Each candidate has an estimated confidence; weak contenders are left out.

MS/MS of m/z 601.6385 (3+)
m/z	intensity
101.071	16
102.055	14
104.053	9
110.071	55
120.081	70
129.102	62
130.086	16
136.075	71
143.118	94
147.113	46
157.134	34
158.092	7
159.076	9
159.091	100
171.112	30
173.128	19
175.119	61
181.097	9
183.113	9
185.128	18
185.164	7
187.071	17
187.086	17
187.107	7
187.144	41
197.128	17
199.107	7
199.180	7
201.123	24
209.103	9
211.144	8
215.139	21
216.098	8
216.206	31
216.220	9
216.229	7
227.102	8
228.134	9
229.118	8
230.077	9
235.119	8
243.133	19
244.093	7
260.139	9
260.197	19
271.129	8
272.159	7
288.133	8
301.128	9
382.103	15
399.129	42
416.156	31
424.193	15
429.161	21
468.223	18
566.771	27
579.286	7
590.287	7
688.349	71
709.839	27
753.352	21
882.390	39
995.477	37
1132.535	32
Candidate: GITINTAHVE[+14.0157]YETANR 30% / none of these 70%
What each peak is:
102.06: immonium E
110.07: immonium H
136.08: immonium Y
143.12: a2
158.09: y1-NH3
171.11: b2
175.12: y1
272.16: b3
424.19: NTAH internal
566.77: y9^2
590.29: y5
709.84: y12^2
753.35: y6
995.48: y8
1132.54: y9

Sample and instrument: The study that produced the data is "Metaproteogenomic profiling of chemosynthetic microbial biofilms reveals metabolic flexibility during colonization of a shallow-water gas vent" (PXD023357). The sample was digested using trypsin.